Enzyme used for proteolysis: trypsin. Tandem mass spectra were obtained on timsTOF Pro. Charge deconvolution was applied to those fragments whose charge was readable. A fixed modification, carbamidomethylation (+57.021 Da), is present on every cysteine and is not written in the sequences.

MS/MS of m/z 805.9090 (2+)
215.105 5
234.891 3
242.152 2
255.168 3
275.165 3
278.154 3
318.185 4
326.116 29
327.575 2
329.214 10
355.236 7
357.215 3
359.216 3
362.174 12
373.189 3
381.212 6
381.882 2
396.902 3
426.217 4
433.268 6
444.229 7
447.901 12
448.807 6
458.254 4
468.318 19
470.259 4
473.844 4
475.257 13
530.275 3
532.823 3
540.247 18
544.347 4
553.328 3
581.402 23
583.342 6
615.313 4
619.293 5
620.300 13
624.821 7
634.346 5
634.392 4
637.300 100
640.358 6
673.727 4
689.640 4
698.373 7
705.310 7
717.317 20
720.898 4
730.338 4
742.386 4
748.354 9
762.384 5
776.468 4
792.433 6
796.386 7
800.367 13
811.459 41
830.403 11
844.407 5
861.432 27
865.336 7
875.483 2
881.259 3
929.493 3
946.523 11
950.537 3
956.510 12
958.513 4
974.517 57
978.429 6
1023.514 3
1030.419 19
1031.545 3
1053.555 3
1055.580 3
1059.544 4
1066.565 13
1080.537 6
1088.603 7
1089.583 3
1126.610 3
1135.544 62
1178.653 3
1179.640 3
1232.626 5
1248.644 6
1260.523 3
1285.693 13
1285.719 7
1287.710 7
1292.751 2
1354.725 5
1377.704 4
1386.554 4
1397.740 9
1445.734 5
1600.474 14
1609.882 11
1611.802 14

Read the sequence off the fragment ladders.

Precursor at m/z 805.9090 and 2+, hence neutral mass 1609.803 Da.

The y ladder begins at 19.018 (water plus a proton) and is read from the C-terminus:
y2 326.116: +307.098 = a gap consistent with C(+57.02) + F
y? 540.247: +214.131 = a gap consistent with L/I + T
y? 637.300: +97.053 = P
y? 800.367: +163.067 = Y
y? 1030.419: +230.052 = a mass that would fit D + D
Step from the last y ion to MH+: 580.39 = an unresolved gap

For the b series, read from the N-terminus and start from a proton (1.007):
b? 355.236: +354.229 = an unresolved gap
b? 468.318: +113.082 = L/I
b? 581.402: +113.084 = L/I
b? 811.459: +230.057 = a mass that would fit D + D
b? 974.517: +163.058 = Y
b? 1285.693: +311.176 = an unresolved gap
b? 1445.734: +160.041 = C(+57.02)
MH+ - H2O - last b ion: 147.07 = F

These singly charged ions give only part of the sequence: (354.229 Da)LL(230.057 Da)YP(214.131 Da)CF. L = Leu or Ile.

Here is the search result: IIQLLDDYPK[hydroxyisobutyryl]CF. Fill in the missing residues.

354.229 = IIQ (calculated 354.227)
230.057 = DD (calculated 230.054)
214.131 = K[hydroxyisobutyryl] (calculated 214.132)
Its calculated mass is 1609.806 Da, and the precursor gives 1609.803.

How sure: strong
Identified fragments: 326.116 [y2+ +CF]; 540.247 [y3+ +K[hydroxyisobutyryl]]; 637.300 [y4+ +P]; 800.367 [y5+ +Y]; 1030.419 [y7+ +DD]; 355.236 [b3+ +IIQ]; 468.318 [b4+ +L]; 581.402 [b5+ +L]; 811.459 [b7+ +DD]; 974.517 [b8+ +Y]; 1285.693 [b10+ +PK[hydroxyisobutyryl]]; 1445.734 [b11+ +C]; 619.293 [y4-H2O+]; 956.510 [b8-H2O+]; 1053.555 [b9-H2O+]; 634.346 [b10-H2O++]; 946.523 [a8+]; 470.259 [int. QLLD]; 475.257 [int. YPK[hydroxyisobutyryl]]